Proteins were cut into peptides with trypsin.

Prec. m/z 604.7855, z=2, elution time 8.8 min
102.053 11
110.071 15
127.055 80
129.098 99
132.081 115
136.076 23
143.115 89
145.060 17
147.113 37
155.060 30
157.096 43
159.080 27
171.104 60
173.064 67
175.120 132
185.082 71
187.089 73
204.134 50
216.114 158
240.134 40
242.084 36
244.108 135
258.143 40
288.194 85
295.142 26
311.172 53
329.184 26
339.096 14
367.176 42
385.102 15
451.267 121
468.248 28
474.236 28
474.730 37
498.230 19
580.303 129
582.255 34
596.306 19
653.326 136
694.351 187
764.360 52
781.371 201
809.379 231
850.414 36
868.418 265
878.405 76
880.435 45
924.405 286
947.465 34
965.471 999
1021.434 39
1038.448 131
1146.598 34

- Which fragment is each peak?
  147.113 (y1+), 204.134 (y2+), 468.248 (y4+), 596.306 (y5+), 653.326 (y6+), 868.418 (y8+), 965.471 (y9+), 244.108 (b2+), 764.360 (y7-NH3+), 850.414 (y8-H2O+), 947.465 (y9-H2O+), 474.236 (y9-H2O++), 474.730 (y9-NH3++), 216.114 (a2+), 498.230 (internal PSQGQ), 136.076 (immonium Y)

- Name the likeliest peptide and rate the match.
  GWPSQGQTYGK
Probability: 99%

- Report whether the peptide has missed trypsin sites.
  There are none.

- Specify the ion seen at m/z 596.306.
  The m/z 596.306 peak is y5+, meaning the last 5 residues (QTYGK), charge 1+.